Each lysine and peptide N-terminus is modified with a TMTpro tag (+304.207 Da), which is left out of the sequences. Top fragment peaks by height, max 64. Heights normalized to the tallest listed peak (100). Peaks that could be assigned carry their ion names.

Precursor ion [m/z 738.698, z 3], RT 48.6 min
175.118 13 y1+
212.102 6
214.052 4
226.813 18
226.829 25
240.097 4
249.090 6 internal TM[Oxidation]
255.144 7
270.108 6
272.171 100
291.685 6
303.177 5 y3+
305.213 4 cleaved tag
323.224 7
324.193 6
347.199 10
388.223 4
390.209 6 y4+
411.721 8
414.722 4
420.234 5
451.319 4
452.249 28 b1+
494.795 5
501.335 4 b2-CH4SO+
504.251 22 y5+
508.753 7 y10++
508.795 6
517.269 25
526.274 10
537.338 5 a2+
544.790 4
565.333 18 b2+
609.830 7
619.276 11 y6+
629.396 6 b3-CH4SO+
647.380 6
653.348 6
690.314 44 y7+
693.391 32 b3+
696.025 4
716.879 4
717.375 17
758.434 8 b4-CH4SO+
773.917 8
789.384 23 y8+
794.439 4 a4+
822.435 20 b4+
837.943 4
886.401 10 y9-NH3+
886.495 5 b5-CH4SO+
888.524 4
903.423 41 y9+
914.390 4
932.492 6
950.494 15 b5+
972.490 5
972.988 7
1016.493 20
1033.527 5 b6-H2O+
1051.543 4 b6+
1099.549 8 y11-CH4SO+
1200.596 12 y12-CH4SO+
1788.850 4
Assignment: M[Oxidation]IQEQTM[Oxidation]LNVADNSGAR
Confidence: 99%
Next best: none in contention
Chemical formula: C83[13C]7H153N25[15N]2O33S2; Backbone bonds with an ion: 15 of 16; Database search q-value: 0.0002; Stretches of unproven order: G15-A16

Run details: Enzyme: trypsin. The instrument was Orbitrap Fusion Lumos.